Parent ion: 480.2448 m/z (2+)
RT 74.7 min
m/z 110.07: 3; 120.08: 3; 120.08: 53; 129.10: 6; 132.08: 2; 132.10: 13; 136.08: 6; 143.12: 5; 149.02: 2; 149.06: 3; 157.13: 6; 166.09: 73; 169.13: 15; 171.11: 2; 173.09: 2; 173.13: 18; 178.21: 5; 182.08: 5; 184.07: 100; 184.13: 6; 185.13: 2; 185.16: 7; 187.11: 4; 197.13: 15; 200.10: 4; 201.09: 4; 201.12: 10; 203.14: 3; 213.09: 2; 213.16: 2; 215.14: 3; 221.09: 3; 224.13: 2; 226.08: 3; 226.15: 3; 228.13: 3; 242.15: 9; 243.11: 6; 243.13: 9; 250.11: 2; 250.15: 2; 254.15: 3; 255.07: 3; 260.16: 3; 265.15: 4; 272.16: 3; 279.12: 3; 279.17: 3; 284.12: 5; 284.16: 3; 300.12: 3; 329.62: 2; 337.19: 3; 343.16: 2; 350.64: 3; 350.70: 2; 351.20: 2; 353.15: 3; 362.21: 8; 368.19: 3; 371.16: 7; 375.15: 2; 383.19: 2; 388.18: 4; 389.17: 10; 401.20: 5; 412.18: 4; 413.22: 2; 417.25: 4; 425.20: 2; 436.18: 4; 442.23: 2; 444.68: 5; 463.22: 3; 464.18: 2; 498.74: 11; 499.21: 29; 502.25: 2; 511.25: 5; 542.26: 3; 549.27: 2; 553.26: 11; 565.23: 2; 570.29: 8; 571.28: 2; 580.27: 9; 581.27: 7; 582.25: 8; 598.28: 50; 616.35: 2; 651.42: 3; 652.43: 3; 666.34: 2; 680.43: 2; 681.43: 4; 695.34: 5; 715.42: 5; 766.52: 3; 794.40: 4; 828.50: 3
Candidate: SPDAQVPVF (99%)
Modifications: none | Formula: C44H66N10O14 | Precursor error: -1.0 ppm | Explained intensity: 37% | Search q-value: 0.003 | Source protein: Protein sel-1 homolog 1 (SEL1L, Q9UBV2) | Location: 698-706 | Protein's organism: Homo sapiens | Order taken from the database: S1-D3
Peak labels:
y1	166.09
Imm-F	120.08
b6	598.28
b5	499.21
b6-H2O	580.27
y3	362.21
a6	570.29
b4	371.16
int. PDA	284.12
b7	695.34
int. PDAQV	511.25
b8	794.40
int. PDAQ	412.18
y2	265.15
b3	300.12
b4-H2O	353.15
a4	343.16

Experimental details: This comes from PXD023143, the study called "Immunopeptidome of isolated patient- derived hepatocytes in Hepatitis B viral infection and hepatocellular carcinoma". Sampled organism(s): Homo sapiens. No protease digestion was performed before the peptides were measured. Spectra from Orbitrap Fusion Lumos, fragmentation method HCD.